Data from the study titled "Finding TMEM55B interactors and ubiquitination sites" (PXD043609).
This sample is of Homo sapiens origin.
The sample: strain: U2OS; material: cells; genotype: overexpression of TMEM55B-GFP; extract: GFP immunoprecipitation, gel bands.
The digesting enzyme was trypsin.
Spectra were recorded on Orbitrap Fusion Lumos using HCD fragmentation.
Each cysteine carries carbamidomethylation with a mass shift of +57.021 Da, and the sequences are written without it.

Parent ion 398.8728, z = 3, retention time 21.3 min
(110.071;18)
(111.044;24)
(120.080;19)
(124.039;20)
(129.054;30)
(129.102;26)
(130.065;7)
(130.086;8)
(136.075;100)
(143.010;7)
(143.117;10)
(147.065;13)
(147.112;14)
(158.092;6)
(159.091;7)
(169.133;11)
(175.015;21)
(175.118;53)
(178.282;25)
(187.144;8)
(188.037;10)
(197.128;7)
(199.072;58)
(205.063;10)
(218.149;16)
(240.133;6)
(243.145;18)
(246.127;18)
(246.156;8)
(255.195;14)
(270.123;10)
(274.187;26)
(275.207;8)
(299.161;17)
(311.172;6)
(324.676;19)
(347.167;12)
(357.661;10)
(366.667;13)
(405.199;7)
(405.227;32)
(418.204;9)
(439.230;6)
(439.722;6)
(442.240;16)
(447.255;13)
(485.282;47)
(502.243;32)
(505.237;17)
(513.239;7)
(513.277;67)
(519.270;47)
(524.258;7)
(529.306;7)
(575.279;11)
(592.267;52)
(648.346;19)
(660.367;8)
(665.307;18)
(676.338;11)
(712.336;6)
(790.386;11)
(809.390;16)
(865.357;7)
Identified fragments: 175.118 = y1, 274.187 = y2, 405.227 = y3, 519.270 = y4, 442.240 = b4, 513.277 = b5, 676.338 = b6, 790.386 = b7, 158.092 = y1-17, 502.243 = y4-17, 665.307 = y5-17, 485.282 = a5, 648.346 = a6, 136.075 = imm Y
Assignment: LRDGAYNMVR
Probability correct: 0.99
Could also be: none in contention
Mods: none; Calculated monoisotopic mass: 1193.5975 Da; Precursor error: -0.8 ppm; Cleavages seen: 6 of 9; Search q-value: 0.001; Observed mass: 1193.597 Da; Residues whose order the peaks leave open: L1-G4